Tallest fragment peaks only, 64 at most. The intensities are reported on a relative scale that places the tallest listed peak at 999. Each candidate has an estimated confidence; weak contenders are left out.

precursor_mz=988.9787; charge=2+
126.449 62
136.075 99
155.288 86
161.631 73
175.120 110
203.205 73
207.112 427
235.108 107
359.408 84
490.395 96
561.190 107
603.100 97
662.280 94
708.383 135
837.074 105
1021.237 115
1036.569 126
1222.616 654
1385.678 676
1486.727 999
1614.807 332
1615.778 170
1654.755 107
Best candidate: AYQQTYGENTIWALYR 0.99
Theoretical neutral mass: 1975.9428 Da | Error: +0.0 ppm | Matched intensity: 74% | Backbone bonds with an ion: 8 of 15 | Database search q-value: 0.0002 | Residues whose order the peaks leave open: A1-Y2, G7-E8, N9-I11, W12-Y15
Annotated peaks: 175.120 [y1 +R] | 708.383 [y5] | 1036.569 [y8 +NTI] | 1222.616 [y10 +GE] | 1385.678 [y11 +Y] | 1486.727 [y12 +T] | 1614.807 [y13 +Q] | 235.108 [b2 +AY] | 207.112 [a2] | 136.075 [imm. Y]

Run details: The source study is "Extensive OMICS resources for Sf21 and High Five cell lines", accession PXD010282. The study covers Spodoptera frugiperda and Trichoplusia ni. Recorded for this sample: strain: High Five; material: cells; extract: tryptic peptides, high pH reversed-phase prefractionated; method: MaxQuant Andromeda peak list, HCD FTMS. Peptides were produced with trypsin as the protease. Processing: isotope clusters collapsed and converted to charge 1; other peaks left as measured.